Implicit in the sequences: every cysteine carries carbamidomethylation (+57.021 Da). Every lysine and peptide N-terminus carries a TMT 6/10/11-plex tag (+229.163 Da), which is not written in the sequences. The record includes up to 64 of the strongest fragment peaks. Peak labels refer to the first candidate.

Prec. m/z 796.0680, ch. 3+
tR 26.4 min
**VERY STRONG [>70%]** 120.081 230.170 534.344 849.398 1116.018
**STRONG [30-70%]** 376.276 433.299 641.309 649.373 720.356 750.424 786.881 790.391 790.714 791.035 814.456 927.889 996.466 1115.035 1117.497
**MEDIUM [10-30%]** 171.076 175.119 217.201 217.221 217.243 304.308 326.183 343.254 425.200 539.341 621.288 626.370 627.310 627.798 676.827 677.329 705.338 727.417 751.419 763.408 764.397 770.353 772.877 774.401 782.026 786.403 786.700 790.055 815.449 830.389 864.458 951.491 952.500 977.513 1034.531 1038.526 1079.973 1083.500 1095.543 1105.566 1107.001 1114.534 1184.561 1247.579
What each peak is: tag ion = 230.170, y1+ = 376.276, y2+ = 539.341, y3+ = 626.370, b6++ = 641.309, b7++ = 676.827, b7++ 13C = 677.329, b8++ = 705.338, y4+ = 727.417, b9++ = 786.881, parent-H2O+++ = 790.055, parent-NH3+++ = 790.391, y5+ = 814.456, b10++ = 830.389, y6+ = 977.513, y7+ = 1034.531, y8+ = 1105.566
Best candidate: CNKMCEAGYSTSYK (confident, 99%)
Mods: only the fixed ones
Calculated monoisotopic mass: 2385.1736 Da
Precursor mass error: +3.6 ppm
Share of listed intensity explained: 25%
Cleavages seen: 8 of 13
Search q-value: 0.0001
Protein match: Cathepsin B (Ctsb, P00787)
Residues: 207-220
Precursor neutral mass: 2385.182 Da

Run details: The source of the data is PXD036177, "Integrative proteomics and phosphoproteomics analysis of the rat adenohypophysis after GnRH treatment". organism=Rattus norvegicus. Conditions of this sample: material: adenohypophysis; multiplexed conditions: negative control and GnRH (gonadorelin) treated. Digestion: trypsin. Tandem mass spectra were obtained on Q Exactive HF by means of HCD fragmentation.